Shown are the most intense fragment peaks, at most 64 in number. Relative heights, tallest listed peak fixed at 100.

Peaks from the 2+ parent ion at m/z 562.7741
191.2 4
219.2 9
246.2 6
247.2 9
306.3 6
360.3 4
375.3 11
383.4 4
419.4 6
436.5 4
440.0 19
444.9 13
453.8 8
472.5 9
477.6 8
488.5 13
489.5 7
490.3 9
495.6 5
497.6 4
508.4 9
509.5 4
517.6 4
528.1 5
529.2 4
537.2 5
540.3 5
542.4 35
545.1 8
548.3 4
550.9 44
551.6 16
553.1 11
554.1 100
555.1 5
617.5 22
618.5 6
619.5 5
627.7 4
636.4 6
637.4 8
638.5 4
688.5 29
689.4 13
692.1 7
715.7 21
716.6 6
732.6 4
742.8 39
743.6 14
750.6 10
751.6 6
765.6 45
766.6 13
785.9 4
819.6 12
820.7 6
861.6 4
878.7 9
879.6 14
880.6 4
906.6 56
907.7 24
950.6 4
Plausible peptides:
- AFSMAELEAR (99%)
Theoretical neutral mass: 1123.5332 Da
Share of listed intensity explained: 51%
Cleavages seen: 8 of 9
Neutral mass: 1123.534 Da
Residues whose order the peaks leave open: A1-F2
Peak identities: 246.2 y2 | 375.3 y3 | 488.5 y4 | 617.5 y5 | 688.5 y6 | 819.6 y7 | 906.6 y8 | 453.8 y8++ | 219.2 b2 | 306.3 b3 | 508.4 b5 | 637.4 b6 | 750.6 b7 | 879.6 b8 | 950.6 b9 | 444.9 y8-H2O++ | 419.4 b4-H2O | 490.3 b5-H2O | 732.6 b7-H2O | 861.6 b8-H2O | 554.1 precursor-H2O++ | 509.5 b5 isotope | 618.5 y5 isotope | 638.5 b6 isotope | 689.4 y6 isotope | 751.6 b7 isotope | 820.7 y7 isotope | 880.6 b8 isotope | 907.7 y8 isotope

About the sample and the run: Biological source: Selaginella moellendorffii. Conditions of this sample: run type: fraction series; material: green tissue; extract: native protein extract, size exclusion chromatography; fraction: SEC fraction 26. Peptides were produced with trypsin as the protease. What were the spectra measured on? Orbitrap Fusion Lumos. Fragments were measured at unit resolution, so match them within 0.5 m/z.